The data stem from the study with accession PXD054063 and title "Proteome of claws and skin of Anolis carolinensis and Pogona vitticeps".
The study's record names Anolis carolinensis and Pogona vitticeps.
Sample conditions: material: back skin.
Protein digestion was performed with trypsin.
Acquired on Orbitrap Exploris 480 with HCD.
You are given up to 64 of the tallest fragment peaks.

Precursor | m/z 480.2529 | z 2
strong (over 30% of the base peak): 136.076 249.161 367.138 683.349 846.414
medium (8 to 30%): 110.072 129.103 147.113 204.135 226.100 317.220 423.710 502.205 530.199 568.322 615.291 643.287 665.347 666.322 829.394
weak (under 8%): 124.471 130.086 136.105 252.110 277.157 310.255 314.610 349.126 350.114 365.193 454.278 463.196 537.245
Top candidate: LYDNHIGK
Estimated confidence: 50%
Could also be: LYDNHLGK 50%
Observed mass: 958.491 Da
Fragment ions (top candidate):
imm. H 110.072
y1-18 129.103
y1-17 130.086
imm. Y 136.076
y1 147.113
y2 204.135
a2 249.161
internal-NH 252.110
b2 277.157
y3 317.220
internal-NHI 365.193
internal-DNH 367.138
y7^2 423.710
y4 454.278
internal-YDNH 530.199
y5 568.322
a5 615.291
b5 643.287
y6-17 666.322
y6 683.349
y7-17 829.394
y7 846.414